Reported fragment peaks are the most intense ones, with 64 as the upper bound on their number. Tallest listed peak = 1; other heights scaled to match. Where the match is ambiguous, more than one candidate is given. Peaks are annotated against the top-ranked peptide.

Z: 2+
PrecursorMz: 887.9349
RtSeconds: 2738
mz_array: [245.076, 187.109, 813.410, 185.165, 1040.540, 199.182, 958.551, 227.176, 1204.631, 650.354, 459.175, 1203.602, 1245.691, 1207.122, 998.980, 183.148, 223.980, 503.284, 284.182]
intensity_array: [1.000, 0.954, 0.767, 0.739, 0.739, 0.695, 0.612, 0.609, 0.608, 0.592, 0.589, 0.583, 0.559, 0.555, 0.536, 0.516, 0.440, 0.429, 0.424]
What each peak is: 650.354: y5 | 813.410: y6 +Y | 1040.540: y8 +NI | 1203.602: y9 +Y | 459.175: b4 | 187.109: a2
Match: DVDELYNIYDQLFK - 90%
PTMs: none; Chemical formula: C82H119N17O27; Mass error: +5.1 ppm; Share of listed intensity explained: 35%; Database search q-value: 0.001; Measured neutral mass: 1773.855 Da; Residues whose order the peaks leave open: D1-E4, N7-I8, D10-K14

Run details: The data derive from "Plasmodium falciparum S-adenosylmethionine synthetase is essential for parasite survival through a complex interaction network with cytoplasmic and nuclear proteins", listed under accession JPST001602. Experimental condition: organism: Plasmodium falciparum; strain: NF54; extract: streptavidin pull-down of biotinylated proteins; method: nanoLC-MS/MS Orbitrap Exploris 480 DDA positive mode. The sample was digested using trypsin. How were the ions fragmented? By HCD.